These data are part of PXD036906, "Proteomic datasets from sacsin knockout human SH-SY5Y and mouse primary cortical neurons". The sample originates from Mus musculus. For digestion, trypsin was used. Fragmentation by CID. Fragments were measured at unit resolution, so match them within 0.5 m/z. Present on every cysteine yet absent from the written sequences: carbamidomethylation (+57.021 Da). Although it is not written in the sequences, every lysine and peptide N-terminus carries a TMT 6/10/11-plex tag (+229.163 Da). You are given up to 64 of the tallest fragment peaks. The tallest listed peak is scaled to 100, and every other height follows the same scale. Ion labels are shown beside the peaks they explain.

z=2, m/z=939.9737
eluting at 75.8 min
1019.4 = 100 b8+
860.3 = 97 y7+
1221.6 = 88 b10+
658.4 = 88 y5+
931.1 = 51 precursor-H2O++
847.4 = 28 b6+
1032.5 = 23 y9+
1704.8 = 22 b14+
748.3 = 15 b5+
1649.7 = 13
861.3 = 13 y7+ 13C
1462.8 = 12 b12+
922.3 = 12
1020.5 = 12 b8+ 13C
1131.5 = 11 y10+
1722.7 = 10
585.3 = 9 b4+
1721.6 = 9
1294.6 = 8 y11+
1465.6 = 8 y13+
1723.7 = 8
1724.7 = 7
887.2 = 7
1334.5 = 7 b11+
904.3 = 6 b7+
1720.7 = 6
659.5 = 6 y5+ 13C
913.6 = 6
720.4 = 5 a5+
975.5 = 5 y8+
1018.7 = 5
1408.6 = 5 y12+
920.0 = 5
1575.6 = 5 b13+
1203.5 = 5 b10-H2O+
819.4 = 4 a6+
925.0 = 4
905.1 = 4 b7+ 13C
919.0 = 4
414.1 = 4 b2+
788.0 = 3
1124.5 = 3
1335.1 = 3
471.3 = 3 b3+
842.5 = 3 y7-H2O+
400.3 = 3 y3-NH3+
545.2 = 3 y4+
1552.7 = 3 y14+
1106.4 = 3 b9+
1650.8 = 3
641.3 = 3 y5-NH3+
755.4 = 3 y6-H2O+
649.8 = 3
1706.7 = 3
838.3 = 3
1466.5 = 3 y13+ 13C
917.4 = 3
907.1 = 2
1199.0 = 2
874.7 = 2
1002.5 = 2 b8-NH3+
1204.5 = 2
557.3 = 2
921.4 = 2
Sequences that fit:
* PSGNYVGDSDLQLER: confident
Chemical formula: C77[13C]4H128N21[15N]O29 | Calculated monoisotopic mass: 1877.9322 Da | Precursor error: +0.3 ppm | Bond coverage: 14 of 14 | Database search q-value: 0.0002 | Organism: Mus musculus | Order not shown by the fragments: none